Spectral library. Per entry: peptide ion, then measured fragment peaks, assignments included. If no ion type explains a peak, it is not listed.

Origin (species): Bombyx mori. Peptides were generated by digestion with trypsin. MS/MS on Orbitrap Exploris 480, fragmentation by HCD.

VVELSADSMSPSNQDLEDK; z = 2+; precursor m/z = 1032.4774
171.150 494 (a2)
199.145 630 (b2)
201.124 67 (int LS)
215.140 93 (int EL-CO)
229.119 147 (int VE)
243.135 80 (int EL)
262.140 144 (y2)
274.103 69 (int SAD)
312.157 107 (int ELS-H2O)
328.188 678 (b3)
330.168 53 (int ELS)
342.203 90 (int VEL)
373.172 84 (y3-H2O)
387.187 67 (int LSAD)
391.184 87 (y3)
413.278 46 (a4)
427.194 40 (int PSNQ)
441.272 125 (b4)
504.269 118 (y4)
510.295 46 (b5-H2O)
542.221 115 (int PSNQD)
581.331 37 (b6-H2O)
619.294 147 (y5)
714.373 50 (b7)
747.355 94 (y6)
783.390 65 (b8-H2O)
801.397 65 (b8)
861.398 106 (y7)
948.430 89 (y8)
1027.467 64 (y9-H2O)
1028.459 94 (y9-NH3)
1045.483 999 (y9)
1114.504 50 (y10-H2O)
1115.492 70 (y10-NH3)
1132.515 691 (y10)
1263.556 232 (y11)
1350.588 346 (y12)
1447.604 38 (y13-H2O)
1448.605 44 (y13-H2O+i)
1465.617 331 (y13)
1536.653 245 (y14)
1605.668 57 (y15-H2O)
1623.687 394 (y15)
1865.814 49 (y17)
Conf.: 99%

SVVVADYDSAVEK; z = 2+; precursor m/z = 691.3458
147.113 100 (y1)
159.077 18 (int SA)
159.113 904 (a2)
171.113 51 (int VA)
171.150 352 (int VV-CO)
187.073 17 (int AD)
187.108 999 (b2)
199.145 185 (int VV)
229.119 23 (int VE)
256.093 23 (int DSA-H2O)
258.145 133 (y2-H2O)
268.166 29 (b3-H2O)
270.181 28 (int VVA)
274.104 21 (int DSA)
276.156 112 (y2)
279.098 32 (int DY)
286.143 32 (int VAD)
286.177 608 (b3)
373.173 32 (int DSAV)
375.225 151 (y3)
394.125 29 (int DYD)
437.168 18 (int YDSA)
446.263 76 (y4)
465.163 43 (int ADYD)
533.295 167 (y5)
648.322 102 (y6)
811.385 190 (y7)
926.413 290 (y8)
979.445 27 (y9-H2O)
997.450 700 (y9)
1096.519 385 (y10)
1195.587 164 (y11)
Conf.: 99%

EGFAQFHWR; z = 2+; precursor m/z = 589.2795
159.093 123 (W immonium)
169.061 205 (b2-H2O)
175.119 877 (y1)
187.072 360 (b2)
316.130 280 (b3-H2O)
334.140 213 (b3)
361.199 624 (y2)
378.685 202 (y5-NH3^2)
422.716 143 (y6^2)
481.233 100 (y3-NH3)
498.259 585 (y3)
580.274 158 (precursor-H2O^2)
645.328 999 (y4)
756.361 267 (y5-NH3)
773.386 713 (y5)
827.404 151 (y6-NH3)
844.424 801 (y6)
991.496 142 (y7)
1048.514 191 (y8)
Conf.: 99%